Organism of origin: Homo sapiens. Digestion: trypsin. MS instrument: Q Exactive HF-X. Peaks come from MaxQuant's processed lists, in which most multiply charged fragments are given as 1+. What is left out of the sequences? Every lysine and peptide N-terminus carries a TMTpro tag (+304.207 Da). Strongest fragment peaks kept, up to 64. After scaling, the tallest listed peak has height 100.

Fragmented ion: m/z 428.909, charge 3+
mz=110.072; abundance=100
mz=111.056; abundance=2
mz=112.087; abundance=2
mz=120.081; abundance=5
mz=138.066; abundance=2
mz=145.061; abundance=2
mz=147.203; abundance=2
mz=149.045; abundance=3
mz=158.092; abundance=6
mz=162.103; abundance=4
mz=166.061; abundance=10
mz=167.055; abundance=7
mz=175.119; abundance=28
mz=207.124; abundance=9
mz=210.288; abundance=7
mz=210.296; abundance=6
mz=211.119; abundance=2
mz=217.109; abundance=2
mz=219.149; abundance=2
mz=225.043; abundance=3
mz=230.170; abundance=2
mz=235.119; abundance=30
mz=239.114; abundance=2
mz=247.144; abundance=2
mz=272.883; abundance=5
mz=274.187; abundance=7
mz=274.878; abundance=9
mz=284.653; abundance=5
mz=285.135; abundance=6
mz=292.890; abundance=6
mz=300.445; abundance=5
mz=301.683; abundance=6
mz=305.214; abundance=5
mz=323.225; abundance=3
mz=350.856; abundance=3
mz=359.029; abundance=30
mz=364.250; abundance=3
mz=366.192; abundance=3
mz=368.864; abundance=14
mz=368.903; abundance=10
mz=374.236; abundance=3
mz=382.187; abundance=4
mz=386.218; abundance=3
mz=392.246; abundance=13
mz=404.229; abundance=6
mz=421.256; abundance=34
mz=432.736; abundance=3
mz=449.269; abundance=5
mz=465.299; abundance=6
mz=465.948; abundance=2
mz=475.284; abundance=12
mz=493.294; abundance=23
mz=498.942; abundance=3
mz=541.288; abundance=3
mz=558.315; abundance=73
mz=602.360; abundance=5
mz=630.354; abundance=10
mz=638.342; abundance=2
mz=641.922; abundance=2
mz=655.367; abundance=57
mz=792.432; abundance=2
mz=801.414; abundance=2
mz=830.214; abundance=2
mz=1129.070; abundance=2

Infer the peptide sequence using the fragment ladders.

The precursor's neutral mass is 1283.705 Da, given m/z 428.909 and charge 3+.

The y series goes from the C-terminus, and its starting value is water plus a proton (19.018):
y1 175.119: +156.101 = R
y2 274.187: +99.068 = V
y3 421.256: +147.069 = F
y4 558.315: +137.059 = H
y5 655.367: +97.052 = P
y6 792.432: +137.065 = H
From the end of the y ladder to the whole peptide (MH+): 492.28 = tentatively G + M, or S + T, after taking off the terminal +304.21, order unknown

Take a proton (1.007) as the start and read the b series from the N-terminus:
b1 392.246: +391.239 = S with the terminal +304.21
b2 493.294: +101.048 = T
b3 630.354: +137.060 = H

The matched peptide reads STHPHFVR and has a calculated mass of 1283.706 Da.

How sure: 0.99
Identified fragments: {"Imm-H": 110.072, "Imm-R-NH3": 112.087, "Imm-F": 120.081, "y1-NH3": 158.092, "y1": 175.119, "internal HP-CO": 207.124, "internal TH-CO": 211.119, "internal FV-CO": 219.149, "internal HP": 235.119, "internal TH": 239.114, "internal FV": 247.144, "y2": 274.187, "internal HF": 285.135, "intact tag": 305.214, "a1": 364.250, "internal PHF": 382.187, "b1": 392.246, "y3-NH3": 404.229, "y3": 421.256, "b5^2": 432.736, "a2": 465.299, "b2-H2O": 475.284, "b2": 493.294, "y4-NH3": 541.288, "y4": 558.315, "a3": 602.360, "b3": 630.354, "y5-NH3": 638.342, "y5": 655.367, "y6": 792.432}